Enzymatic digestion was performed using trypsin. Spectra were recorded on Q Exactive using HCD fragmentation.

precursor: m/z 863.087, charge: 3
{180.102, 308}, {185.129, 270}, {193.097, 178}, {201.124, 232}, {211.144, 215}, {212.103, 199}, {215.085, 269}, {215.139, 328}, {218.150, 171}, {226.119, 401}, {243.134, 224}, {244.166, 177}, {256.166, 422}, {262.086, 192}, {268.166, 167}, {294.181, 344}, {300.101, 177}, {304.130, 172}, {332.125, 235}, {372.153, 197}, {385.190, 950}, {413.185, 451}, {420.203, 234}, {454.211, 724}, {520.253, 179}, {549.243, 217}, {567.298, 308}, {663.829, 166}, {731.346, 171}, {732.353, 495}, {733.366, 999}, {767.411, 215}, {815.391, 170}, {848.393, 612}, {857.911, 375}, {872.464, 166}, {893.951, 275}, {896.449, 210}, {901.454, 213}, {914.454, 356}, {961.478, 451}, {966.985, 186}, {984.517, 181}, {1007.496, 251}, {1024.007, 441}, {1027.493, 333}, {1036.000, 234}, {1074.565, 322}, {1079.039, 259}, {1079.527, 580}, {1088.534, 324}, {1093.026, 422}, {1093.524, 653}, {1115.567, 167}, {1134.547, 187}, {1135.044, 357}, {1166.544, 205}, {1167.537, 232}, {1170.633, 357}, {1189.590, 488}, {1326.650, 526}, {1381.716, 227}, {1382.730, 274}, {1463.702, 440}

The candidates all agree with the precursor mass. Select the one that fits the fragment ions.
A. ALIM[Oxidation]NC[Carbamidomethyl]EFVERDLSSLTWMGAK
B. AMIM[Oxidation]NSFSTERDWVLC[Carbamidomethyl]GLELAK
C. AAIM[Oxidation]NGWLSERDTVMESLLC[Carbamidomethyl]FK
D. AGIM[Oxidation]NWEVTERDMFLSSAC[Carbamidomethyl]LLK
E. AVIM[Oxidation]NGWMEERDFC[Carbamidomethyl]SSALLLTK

Option C: AAIM[Oxidation]NGWLSERDTVMESLLC[Carbamidomethyl]FK. b and y ions that find a matching peak: 2 for A, 1 for B, 14 for C, 0 for D and 0 for E.

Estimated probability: 99%
Peak annotations: 256.17 -> b3 | 294.18 -> y2 | 385.19 -> b4-H2O | 454.21 -> y3 | 567.30 -> y4 | 731.35 -> b13++ | 767.41 -> y6 | 857.91 -> y14++ | 896.45 -> y7 | 914.45 -> y15++ | 1007.50 -> y16++ | 1027.49 -> y8 | 1036.00 -> y17++ | 1093.03 -> y18++ | 1093.52 -> y18++ M+1 | 1134.55 -> y19-CH4SO++ | 1135.04 -> y19-CH4SO++ M+1 | 1166.54 -> y19++